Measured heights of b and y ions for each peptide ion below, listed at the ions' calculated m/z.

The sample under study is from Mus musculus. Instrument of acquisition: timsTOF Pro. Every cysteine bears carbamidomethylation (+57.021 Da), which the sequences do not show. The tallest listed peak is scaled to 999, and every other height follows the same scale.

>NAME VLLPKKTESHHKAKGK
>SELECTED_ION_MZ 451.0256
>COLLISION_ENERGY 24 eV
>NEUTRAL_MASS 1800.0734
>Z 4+
mz[326.244]=286 b3
mz[332.229]=594 y3
mz[334.714]=482 y6 2+
mz[403.266]=363 y4
mz[446.759]=384 y8 2+
mz[455.292]=538 b8 2+
mz[511.281]=433 y9 2+
mz[531.361]=251 y5
mz[561.804]=531 y10 2+
mz[625.852]=601 y11 2+
mz[668.420]=384 y6
mz[689.899]=559 y12 2+
mz[738.426]=999 y13 2+
mz[805.479]=84 y7
mz[1021.554]=426 y9

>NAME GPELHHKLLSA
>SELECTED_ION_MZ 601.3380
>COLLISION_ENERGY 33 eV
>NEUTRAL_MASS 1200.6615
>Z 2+
mz[397.208]=426 b4
mz[531.350]=934 y5
mz[534.267]=999 b5
mz[668.409]=843 y6
mz[671.326]=279 b6
mz[799.421]=549 b7
mz[805.468]=475 y7
mz[912.505]=516 b8
mz[918.552]=663 y8
mz[1025.589]=696 b9
mz[1047.595]=606 y9

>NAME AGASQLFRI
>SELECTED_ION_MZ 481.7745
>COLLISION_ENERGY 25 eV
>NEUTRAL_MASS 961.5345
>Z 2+
mz[415.194]=270 b5
mz[435.271]=742 y3
mz[528.278]=369 b6
mz[548.355]=750 y4
mz[675.346]=283 b7
mz[676.414]=990 y5
mz[763.446]=999 y6
mz[831.447]=373 b8
mz[834.483]=283 y7
mz[891.505]=326 y8

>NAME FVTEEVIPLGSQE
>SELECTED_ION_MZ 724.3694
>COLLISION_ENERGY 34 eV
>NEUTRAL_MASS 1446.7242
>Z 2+
mz[363.151]=712 y3
mz[420.173]=485 y4
mz[477.234]=326 b4
mz[533.257]=514 y5
mz[606.277]=613 b5
mz[630.309]=999 y6
mz[705.345]=989 b6
mz[743.393]=574 y7
mz[818.429]=890 b7
mz[915.482]=237 b8
mz[971.504]=406 y9
mz[1028.566]=425 b9
mz[1085.588]=326 b10

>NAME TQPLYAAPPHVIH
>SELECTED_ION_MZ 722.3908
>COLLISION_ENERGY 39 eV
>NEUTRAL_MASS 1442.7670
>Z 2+
mz[327.166]=331 b3
mz[368.229]=396 y3
mz[440.250]=410 b4
mz[505.288]=124 y4
mz[602.341]=143 y5
mz[603.314]=157 b5
mz[674.351]=322 b6
mz[699.394]=999 y6
mz[745.388]=203 b7
mz[770.431]=341 y7
mz[841.468]=691 y8
mz[842.441]=120 b8
mz[1004.531]=272 y9

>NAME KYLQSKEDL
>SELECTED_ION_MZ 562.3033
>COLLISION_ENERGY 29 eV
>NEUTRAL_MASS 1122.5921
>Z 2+
mz[376.171]=104 y3
mz[405.250]=524 b3
mz[504.266]=431 y4
mz[533.308]=284 b4
mz[591.298]=600 y5
mz[620.340]=317 b5
mz[719.357]=857 y6
mz[748.435]=748 b6
mz[832.441]=999 y7
mz[877.478]=480 b7
mz[992.505]=322 b8
mz[995.504]=611 y8

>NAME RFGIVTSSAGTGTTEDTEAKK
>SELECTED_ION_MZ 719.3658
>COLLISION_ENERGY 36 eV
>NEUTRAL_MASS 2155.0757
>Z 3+
mz[337.703]=612 b6 2+
mz[346.245]=767 y3
mz[361.198]=366 b3
mz[381.219]=514 b7 2+
mz[424.735]=612 b8 2+
mz[460.253]=633 b9 2+
mz[461.230]=429 y8 2+
mz[474.282]=612 b4
mz[475.287]=563 y4
mz[488.764]=711 b10 2+
mz[511.754]=394 y9 2+
mz[539.288]=500 b11 2+
mz[540.264]=950 y10 2+
mz[567.799]=492 b12 2+
mz[573.351]=823 b5
mz[576.335]=373 y5
mz[590.788]=753 y11 2+
mz[618.323]=352 b13 2+
mz[619.299]=943 y12 2+
mz[654.818]=718 y13 2+
mz[674.398]=408 b6
mz[691.362]=443 y6
mz[698.334]=345 y14 2+
mz[733.368]=556 b15 2+
mz[741.850]=528 y15 2+
mz[761.430]=746 b7
mz[790.881]=471 b16 2+
mz[820.405]=795 y7
mz[848.462]=605 b8
mz[919.500]=500 b9
mz[921.452]=886 y8
mz[976.521]=514 b10
mz[1022.500]=394 y9
mz[1077.569]=366 b11
mz[1079.521]=999 y10

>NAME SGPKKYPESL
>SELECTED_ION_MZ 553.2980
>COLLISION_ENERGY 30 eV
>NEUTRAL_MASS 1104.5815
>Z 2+
mz[348.177]=401 y3
mz[370.208]=347 b4
mz[445.229]=940 y4
mz[498.303]=481 b5
mz[608.293]=543 y5
mz[661.367]=799 b6
mz[736.388]=339 y6
mz[758.420]=209 b7
mz[864.483]=209 y7
mz[887.462]=999 b8
mz[961.535]=50 y8
mz[974.494]=247 b9